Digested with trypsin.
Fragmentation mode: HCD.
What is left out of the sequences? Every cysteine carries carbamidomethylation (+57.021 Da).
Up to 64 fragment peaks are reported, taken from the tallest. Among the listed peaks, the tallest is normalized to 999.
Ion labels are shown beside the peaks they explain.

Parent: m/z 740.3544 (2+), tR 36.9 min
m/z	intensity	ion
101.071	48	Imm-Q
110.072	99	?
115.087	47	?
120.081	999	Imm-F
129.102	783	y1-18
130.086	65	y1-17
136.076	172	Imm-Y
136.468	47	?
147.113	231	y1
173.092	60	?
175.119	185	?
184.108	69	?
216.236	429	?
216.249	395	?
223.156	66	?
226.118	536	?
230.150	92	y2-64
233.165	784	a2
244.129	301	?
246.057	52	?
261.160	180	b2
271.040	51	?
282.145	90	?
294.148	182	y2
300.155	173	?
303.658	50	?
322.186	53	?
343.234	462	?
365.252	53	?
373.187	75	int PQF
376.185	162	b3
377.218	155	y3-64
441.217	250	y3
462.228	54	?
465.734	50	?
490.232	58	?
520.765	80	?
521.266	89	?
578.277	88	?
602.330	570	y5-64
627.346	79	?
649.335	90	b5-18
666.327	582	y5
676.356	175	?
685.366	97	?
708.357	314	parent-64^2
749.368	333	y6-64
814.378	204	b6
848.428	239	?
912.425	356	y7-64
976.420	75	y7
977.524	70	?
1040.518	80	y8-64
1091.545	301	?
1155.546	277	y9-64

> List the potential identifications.
FLDKYM[Oxidation]PQFM[Oxidation]K
Estimated probability: 99%
Runners-up: none close